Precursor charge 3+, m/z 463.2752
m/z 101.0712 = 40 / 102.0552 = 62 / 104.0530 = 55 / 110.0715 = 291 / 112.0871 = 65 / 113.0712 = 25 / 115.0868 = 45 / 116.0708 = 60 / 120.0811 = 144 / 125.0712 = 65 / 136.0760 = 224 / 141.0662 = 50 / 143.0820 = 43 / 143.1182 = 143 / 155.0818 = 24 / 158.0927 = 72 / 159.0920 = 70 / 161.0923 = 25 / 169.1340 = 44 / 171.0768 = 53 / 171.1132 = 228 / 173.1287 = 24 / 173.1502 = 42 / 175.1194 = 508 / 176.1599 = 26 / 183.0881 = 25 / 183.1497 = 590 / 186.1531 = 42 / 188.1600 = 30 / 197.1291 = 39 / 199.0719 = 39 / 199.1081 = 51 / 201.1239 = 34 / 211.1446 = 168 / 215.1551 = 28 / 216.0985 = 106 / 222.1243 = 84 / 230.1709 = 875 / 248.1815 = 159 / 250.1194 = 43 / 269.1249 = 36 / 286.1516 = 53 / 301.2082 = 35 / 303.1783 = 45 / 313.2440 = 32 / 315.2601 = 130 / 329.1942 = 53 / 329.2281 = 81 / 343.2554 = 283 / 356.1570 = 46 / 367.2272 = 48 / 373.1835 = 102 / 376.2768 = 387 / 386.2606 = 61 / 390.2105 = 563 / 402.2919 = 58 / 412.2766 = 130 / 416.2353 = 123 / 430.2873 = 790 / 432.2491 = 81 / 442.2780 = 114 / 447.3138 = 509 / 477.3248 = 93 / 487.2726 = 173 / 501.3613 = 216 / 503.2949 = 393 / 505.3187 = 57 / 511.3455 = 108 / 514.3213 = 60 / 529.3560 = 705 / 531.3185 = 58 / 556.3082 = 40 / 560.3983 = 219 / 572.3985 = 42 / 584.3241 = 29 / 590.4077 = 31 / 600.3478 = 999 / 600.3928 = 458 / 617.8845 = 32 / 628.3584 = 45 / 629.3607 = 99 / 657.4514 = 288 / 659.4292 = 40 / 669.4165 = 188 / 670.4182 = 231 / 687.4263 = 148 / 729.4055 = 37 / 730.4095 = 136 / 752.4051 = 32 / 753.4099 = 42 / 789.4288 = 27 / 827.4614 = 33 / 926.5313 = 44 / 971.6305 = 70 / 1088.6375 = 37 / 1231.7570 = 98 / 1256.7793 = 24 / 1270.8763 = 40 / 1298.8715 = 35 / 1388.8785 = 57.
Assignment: (tmt)-LSVASTPISQR
How sure: almost certain, 99%
Mods: a TMT 6/10/11-plex tag on the N-terminus; Calculated monoisotopic mass: 1386.8034 Da; Explained intensity: 60%; Backbone bonds with an ion: 10 of 10; Protein's organism: Homo sapiens; Observed mass: 1386.804 Da
Assigned peaks: y1 at 175.1194 | y2 at 303.1783 | y3 at 390.2105 | y4 at 503.2949 | y5 at 600.3478 | b1 at 343.2554 | b2 at 430.2873 | b3 at 529.3560 | b4 at 600.3928 | b5 at 687.4263 | y1-NH3 at 158.0927 | y2-NH3 at 286.1516 | y3-NH3 at 373.1835 | b2-H2O at 412.2766 | b3-H2O at 511.3455 | b5-H2O at 669.4165 | a1 at 315.2601 | a2 at 402.2919 | a3 at 501.3613 | a4 at 572.3985 | a5 at 659.4292 | VA-CO internal at 143.1182 | VA internal at 171.1132 | IS-CO internal at 173.1287 | PI-CO internal at 183.1497 | TP internal at 199.1081 | IS internal at 201.1239 | PI internal at 211.1446 | SQ internal at 216.0985 | imm. Q at 101.0712 | imm. R-NH3 at 112.0871 | cleaved tag at 230.1709

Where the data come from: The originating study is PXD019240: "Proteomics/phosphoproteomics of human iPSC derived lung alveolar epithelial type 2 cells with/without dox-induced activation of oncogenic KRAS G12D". The sample is from Homo sapiens. Conditions of this sample: strain: iPSC line with NKX2-1 GFP and SFTPC tdTomato reporters; material: iPSC-derived alveolar epithelial type 2 cells; genotype: doxycycline-inducible KRAS G12D in AAVS1; extract: whole proteome; tmt mix: doxycycline vs vehicle. Digestion enzyme: trypsin. The mass spectrometer was Q Exactive HF-X. The peak lists were processed by MaxQuant, which moves fragments of known charge to their 1+ m/z.